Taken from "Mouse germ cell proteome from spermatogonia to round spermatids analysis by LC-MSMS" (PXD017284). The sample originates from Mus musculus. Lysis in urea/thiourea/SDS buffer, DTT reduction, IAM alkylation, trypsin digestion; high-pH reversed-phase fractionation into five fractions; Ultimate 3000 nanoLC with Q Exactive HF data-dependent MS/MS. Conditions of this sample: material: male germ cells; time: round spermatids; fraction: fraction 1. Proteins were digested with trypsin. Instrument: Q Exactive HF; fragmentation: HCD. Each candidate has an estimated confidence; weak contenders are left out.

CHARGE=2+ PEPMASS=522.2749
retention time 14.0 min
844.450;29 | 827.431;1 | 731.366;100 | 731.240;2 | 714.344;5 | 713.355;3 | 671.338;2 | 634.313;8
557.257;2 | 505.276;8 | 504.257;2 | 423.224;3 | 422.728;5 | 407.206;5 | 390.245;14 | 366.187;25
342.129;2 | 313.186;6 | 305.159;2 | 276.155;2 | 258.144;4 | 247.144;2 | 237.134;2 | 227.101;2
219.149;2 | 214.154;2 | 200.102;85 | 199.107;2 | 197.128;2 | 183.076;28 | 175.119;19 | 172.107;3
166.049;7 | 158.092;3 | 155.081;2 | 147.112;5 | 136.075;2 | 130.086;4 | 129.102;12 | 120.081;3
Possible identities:
* AQLPEDSKR 0.99
Mods: none
Calculated mass: 1042.5407 Da
Explained intensity: 84%
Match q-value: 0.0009
Explained peaks:
m/z 731.366: y6
m/z 200.102: b2
m/z 844.450: y7
m/z 183.076: b2-NH3
m/z 366.187: y6^2
m/z 175.119: y1
m/z 390.245: y3
m/z 634.313: y5
m/z 505.276: y4
m/z 313.186: b3
m/z 714.344: y6-NH3
m/z 422.728: y7^2
m/z 172.107: a2
m/z 158.092: y1-NH3
m/z 713.355: y6-H2O
m/z 342.129: int. PED
m/z 199.107: int. PE-CO
m/z 227.101: int. PE
m/z 557.257: int. PEDSK
m/z 827.431: y7-NH3